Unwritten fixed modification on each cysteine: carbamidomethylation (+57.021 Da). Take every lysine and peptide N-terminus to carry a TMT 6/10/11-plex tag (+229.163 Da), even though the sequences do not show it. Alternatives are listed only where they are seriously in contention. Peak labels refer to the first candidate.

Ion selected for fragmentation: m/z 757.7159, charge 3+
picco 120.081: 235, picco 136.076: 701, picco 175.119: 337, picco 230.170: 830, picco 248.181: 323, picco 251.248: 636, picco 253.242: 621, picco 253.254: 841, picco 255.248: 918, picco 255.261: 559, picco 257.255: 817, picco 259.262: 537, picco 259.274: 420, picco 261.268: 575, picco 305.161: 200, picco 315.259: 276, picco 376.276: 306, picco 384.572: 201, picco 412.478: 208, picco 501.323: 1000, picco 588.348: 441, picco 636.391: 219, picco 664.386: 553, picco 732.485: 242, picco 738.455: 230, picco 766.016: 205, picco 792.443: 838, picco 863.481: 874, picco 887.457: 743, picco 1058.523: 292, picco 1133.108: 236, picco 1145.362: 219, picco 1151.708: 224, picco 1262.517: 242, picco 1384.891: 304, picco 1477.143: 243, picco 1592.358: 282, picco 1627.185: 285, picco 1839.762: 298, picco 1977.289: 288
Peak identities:
y1: 175.12
y5: 588.35
y8: 887.46
b3: 501.32
b4: 664.39
b5: 792.44
b6: 863.48
a1: 315.26
a4: 636.39
immonium Y: 136.08
cleaved tag: 230.17
Suggested sequence: IASYQALM(+15.99)TCPSDNVLSR [probable]
Molecular formula: C93[13C]4H160N25[15N]O32S2; Monoisotopic mass: 2270.1238 Da; Explained intensity: 38%; Bond coverage: 7 of 17

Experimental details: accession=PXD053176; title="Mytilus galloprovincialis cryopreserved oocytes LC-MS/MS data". The biological source of the sample is Mytilus galloprovincialis. Digestion was done with trypsin. For these measurements the instrument was LTQ Orbitrap Elite.